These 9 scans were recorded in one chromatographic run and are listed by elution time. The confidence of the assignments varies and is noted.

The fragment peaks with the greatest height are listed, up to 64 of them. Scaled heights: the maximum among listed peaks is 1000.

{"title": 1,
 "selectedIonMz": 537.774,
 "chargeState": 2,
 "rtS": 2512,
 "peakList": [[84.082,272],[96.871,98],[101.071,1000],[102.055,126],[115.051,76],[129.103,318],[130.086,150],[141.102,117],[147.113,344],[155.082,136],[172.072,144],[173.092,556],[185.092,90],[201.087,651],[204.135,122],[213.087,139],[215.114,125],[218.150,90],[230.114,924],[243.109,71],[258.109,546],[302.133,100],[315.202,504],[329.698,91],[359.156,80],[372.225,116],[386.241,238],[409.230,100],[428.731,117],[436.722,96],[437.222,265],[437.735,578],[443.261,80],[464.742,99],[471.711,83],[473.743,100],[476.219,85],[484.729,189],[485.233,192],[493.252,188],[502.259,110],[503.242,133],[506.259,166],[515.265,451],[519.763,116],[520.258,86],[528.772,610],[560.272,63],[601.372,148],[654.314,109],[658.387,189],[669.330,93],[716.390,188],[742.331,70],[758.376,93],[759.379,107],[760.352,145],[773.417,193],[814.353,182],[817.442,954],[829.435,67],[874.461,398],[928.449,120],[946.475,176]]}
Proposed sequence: AETDSK(cam)APAK, probability 65%
Peak annotations: immonium K-NH3 = 84.082, immonium E = 102.055, y1-H2O+ = 129.103, y1-NH3+ = 130.086, y1+ = 147.113, a2+ = 173.092, b2+ = 201.087, y2+ = 218.150, b3+ = 302.133, y3+ = 315.202, y6++ = 329.698, y4+ = 386.241, y8-H2O++ = 428.731, y8++ = 437.735, y9-H2O++ = 493.252, y9++ = 502.259, prec-H2O++ = 528.772, y6+ = 658.387, b7-H2O+ = 742.331, b7+ = 760.352, y7+ = 773.417, y8+ = 874.461, b9+ = 928.449

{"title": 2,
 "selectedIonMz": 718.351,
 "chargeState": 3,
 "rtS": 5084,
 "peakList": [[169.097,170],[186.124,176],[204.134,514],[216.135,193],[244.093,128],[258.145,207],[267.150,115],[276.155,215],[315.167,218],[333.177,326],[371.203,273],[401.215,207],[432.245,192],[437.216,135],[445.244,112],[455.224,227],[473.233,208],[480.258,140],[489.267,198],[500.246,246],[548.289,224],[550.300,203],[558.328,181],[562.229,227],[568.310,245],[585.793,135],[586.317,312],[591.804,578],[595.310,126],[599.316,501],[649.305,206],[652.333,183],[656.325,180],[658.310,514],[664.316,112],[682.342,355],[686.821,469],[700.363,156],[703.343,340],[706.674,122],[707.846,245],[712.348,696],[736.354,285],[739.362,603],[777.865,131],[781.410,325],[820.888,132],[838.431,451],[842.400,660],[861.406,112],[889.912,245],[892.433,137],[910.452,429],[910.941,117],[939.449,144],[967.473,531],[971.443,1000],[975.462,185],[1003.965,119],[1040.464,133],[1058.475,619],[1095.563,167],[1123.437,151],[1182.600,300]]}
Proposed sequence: RVDEVNEESKEVSYGVEK(cam), probability 65% or RVDEVNEESK(cam)EVSYGVEK, probability 5%
The doubt is over which residue is modified.
Peak annotations, assuming the first: y1-H2O+ = 186.124, y1+ = 204.134, internal SK = 216.135, internal NE = 244.093, internal KE = 258.145, y2-H2O+ = 315.167, y2+ = 333.177, b3+ = 371.203, y3+ = 432.245, y4+ = 489.267, b4+ = 500.246, y9++ = 548.289, y10++ = 591.804, b5+ = 599.316, b11-H2O++ = 649.305, y5+ = 652.333, y11++ = 656.325, b11++ = 658.310, b12++ = 707.846, prec-H2O+++ = 712.348, y6+ = 739.362, y13++ = 777.865, y7+ = 838.431, b7+ = 842.400, b15++ = 861.406, b16++ = 910.941, y8+ = 967.473, b8+ = 971.443, b17++ = 975.462, b9-H2O+ = 1040.464, b9+ = 1058.475, y9+ = 1095.563, y10+ = 1182.600

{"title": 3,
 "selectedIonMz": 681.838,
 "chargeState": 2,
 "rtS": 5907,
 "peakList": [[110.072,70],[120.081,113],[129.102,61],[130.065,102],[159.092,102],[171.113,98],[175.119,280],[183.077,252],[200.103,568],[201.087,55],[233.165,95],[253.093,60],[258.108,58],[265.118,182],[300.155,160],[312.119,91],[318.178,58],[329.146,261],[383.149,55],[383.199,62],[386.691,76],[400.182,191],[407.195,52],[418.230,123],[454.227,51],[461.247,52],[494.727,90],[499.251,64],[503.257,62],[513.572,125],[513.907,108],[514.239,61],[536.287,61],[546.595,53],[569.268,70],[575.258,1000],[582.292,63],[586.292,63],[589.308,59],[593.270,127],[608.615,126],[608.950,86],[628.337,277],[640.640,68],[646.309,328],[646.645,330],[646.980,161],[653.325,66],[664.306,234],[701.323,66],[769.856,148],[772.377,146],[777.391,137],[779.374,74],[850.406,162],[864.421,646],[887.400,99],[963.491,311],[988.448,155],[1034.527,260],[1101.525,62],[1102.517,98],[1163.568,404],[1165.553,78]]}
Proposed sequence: AQEAVSLAW(ox)TDR, probability 65%
Peak annotations: immonium W = 159.092, internal AV = 171.113, y1+ = 175.119, b2-NH3+ = 183.077, b2+ = 200.103, internal EA = 201.087, internal QE = 258.108, internal EAV = 300.155, b3-NH3+ = 312.119, b3+ = 329.146, b4+ = 400.182, b5+ = 499.251, y4-H2O+ = 575.258, y10++ = 582.292, y4+ = 593.270, y5+ = 664.306, y6+ = 777.391, y7+ = 864.421, y8+ = 963.491, y9+ = 1034.527, y10+ = 1163.568

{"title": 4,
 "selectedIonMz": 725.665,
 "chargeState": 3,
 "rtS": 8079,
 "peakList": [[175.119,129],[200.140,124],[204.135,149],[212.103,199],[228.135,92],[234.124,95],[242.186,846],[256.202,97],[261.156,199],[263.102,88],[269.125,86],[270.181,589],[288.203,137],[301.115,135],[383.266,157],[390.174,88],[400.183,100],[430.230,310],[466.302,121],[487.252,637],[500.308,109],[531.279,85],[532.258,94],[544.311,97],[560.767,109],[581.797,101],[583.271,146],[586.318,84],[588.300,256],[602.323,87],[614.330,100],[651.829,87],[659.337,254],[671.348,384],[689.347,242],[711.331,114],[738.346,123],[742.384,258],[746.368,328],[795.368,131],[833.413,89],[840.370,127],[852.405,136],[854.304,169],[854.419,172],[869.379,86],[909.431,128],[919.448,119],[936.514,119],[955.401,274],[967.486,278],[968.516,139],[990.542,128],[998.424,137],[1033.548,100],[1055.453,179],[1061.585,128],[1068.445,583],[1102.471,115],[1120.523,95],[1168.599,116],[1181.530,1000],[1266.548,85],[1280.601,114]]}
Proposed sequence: FPYTTQMEGPNYSATPEGK(cam), probability 70%
Peak annotations: y1+ = 204.135, y2+ = 261.156, internal GPN = 269.125, y4+ = 487.252, y10++ = 560.767, y5+ = 588.300, y6+ = 659.337, b6+ = 738.346, y7+ = 746.368, b7+ = 869.379, y8+ = 909.431, b8+ = 998.424, b9+ = 1055.453, y10+ = 1120.523, b11+ = 1266.548

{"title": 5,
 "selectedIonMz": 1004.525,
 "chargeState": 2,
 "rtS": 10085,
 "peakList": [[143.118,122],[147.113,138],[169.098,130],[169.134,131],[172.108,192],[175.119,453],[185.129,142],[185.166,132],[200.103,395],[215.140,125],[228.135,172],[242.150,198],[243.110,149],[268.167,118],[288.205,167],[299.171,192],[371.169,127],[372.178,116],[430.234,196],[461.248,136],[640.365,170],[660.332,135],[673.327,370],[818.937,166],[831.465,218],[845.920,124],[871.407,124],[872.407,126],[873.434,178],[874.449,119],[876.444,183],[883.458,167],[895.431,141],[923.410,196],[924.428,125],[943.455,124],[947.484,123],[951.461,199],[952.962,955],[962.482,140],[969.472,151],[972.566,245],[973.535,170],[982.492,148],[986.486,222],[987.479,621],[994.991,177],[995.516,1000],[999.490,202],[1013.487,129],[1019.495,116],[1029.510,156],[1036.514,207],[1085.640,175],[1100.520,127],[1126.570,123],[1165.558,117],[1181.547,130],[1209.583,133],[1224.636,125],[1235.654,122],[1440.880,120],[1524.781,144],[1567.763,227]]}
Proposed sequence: EIELEDH(cam)IENTGVALIR, probability 70%
Peak annotations: y1+ = 175.119, a2+ = 215.140, internal GVA = 228.135, y2+ = 288.205, b3+ = 372.178, y11++ = 640.365, y14++ = 818.937, y15-H2O++ = 874.449, y15++ = 883.458, b7+ = 923.410, y9+ = 972.566, prec-H2O++ = 995.516, b8+ = 1036.514, y10+ = 1085.640, b9+ = 1165.558

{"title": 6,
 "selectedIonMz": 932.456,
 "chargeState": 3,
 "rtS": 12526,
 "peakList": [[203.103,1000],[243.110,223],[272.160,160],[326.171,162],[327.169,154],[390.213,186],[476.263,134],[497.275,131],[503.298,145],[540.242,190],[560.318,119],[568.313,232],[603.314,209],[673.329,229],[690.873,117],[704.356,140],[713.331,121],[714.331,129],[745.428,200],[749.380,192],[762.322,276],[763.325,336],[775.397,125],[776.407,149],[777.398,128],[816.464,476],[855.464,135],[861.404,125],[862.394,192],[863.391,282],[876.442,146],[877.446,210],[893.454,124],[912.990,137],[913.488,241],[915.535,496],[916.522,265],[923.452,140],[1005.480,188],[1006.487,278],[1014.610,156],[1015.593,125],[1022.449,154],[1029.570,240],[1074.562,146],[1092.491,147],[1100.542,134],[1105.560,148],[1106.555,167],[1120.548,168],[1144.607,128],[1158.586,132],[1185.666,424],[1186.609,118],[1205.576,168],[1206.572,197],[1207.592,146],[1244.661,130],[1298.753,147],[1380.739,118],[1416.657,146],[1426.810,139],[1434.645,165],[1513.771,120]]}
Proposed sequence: LDIKN(deam)STEYDQSAEDAVVAELISQR, probability 50% or LDIKNSTEYDQ(deam)SAEDAVVAELISQR, probability 10%
The doubt is over which residue is modified.
Peak annotations, assuming the first: y3+ = 390.213, y4+ = 503.298, y6+ = 745.428, y7+ = 816.464, y8+ = 915.535, y9+ = 1014.610

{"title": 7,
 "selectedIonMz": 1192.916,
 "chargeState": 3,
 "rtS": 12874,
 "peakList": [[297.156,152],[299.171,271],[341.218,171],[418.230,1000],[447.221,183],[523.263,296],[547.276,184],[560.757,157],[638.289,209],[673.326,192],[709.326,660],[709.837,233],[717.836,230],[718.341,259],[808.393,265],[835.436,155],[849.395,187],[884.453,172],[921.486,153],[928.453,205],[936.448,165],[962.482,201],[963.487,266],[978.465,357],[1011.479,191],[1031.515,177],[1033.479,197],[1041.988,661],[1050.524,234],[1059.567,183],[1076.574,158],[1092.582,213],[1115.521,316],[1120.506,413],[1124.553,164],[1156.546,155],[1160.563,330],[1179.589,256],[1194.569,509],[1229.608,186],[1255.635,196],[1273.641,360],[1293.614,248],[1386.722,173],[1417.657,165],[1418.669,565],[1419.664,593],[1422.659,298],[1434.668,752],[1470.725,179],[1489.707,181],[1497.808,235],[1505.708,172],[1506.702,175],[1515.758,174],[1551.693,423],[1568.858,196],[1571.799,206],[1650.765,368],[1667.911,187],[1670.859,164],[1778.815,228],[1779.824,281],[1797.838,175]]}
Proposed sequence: IGQITADGQFEILESTDGPVAPQAW(ox)NQFEPSSK, probability 30%
Peak annotations: internal APQ = 297.156, b3+ = 299.171, y4+ = 418.230, y5+ = 547.276, y9-H2O++ = 560.757, y12-NH3++ = 709.326, y12++ = 717.836, y12++ isotope = 718.341, b9+ = 884.453, y17-H2O++ = 928.453, y8+ = 936.448, b10+ = 1031.515, y9-H2O+ = 1120.506, b11+ = 1160.563, b12-H2O+ = 1255.635, b12+ = 1273.641, b13+ = 1386.722, y12-NH3+ = 1417.657, y12+ = 1434.668, y13+ = 1505.708, y13+ isotope = 1506.702, b14+ = 1515.758

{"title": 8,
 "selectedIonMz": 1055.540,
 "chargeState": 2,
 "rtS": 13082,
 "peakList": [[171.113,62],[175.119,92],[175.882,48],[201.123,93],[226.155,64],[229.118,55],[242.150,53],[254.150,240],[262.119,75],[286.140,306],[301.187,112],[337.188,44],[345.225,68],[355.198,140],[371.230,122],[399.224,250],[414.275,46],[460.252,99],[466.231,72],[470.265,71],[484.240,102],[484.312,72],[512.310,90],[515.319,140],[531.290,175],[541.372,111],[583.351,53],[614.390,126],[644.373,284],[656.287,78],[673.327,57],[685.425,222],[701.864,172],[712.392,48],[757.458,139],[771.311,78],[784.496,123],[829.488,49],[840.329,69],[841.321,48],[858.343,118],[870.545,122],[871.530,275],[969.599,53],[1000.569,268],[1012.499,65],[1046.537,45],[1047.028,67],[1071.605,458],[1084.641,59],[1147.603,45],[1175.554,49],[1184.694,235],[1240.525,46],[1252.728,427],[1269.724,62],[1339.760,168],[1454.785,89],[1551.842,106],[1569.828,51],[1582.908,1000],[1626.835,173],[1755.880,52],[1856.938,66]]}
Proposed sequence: (+26)-LNTEGDDSPADVLILADVAR, probability 80%
Peak annotations: y1+ = 175.119, a2+ = 226.155, b2+ = 254.150, internal ADV = 286.140, b3-H2O+ = 337.188, y3+ = 345.225, b3+ = 355.198, internal ADVL = 399.224, y4+ = 460.252, b4-H2O+ = 466.231, b4+ = 484.240, y5+ = 531.290, y6+ = 644.373, b6+ = 656.287, y7+ = 757.458, b7+ = 771.311, b8-NH3+ = 841.321, b8+ = 858.343, y8+ = 870.545, prec-H2O++ = 1046.537, prec-NH3++ = 1047.028, y10+ = 1084.641, b12+ = 1240.525, y12+ = 1252.728, y13+ = 1339.760, y14+ = 1454.785, y16+ = 1626.835, y17+ = 1755.880, y18+ = 1856.938

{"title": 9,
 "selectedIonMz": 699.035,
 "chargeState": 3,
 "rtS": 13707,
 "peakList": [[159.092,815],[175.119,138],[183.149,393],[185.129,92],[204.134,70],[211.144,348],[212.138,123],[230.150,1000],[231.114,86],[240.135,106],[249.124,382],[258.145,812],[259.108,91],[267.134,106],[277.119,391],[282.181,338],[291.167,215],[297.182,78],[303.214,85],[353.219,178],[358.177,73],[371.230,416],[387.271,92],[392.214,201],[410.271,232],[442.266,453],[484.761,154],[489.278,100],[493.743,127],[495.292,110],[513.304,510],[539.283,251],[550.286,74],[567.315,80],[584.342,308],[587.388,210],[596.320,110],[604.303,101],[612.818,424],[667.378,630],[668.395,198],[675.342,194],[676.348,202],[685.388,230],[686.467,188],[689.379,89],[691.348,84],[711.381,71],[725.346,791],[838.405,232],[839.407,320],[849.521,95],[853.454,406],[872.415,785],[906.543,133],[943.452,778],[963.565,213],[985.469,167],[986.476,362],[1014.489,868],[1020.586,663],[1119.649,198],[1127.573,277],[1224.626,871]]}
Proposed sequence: (cam)-SLLAAATWPLAAFGEFTSGK, probability 70%
Peak annotations: immonium W = 159.092, internal PL-CO = 183.149, internal LA = 185.129, y2+ = 204.134, internal PL = 211.144, a2+ = 230.150, internal FT-H2O = 231.114, b2-H2O+ = 240.135, internal FT = 249.124, b2+ = 258.145, internal EF-H2O = 259.108, internal EF = 277.119, internal PLA = 282.181, y3+ = 291.167, b3-H2O+ = 353.219, b3+ = 371.230, y4+ = 392.214, b4+ = 442.266, b5-H2O+ = 495.292, b5+ = 513.304, y5+ = 539.283, b6+ = 584.342, y12-NH3++ = 604.303, y12++ = 612.818, b7-H2O+ = 667.378, b7+ = 685.388, y7+ = 725.346, b8-H2O+ = 853.454, y8+ = 872.415, y9+ = 943.452, y10+ = 1014.489, y11+ = 1127.573, y12+ = 1224.626

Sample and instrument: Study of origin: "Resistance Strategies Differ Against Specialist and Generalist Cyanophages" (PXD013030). Experimental condition: organism: Synechococcus; treatment: cyanophage infection. The protein sample was treated with trypsin for digestion. The instrument in this experiment was Q Exactive; ions were fragmented by HCD.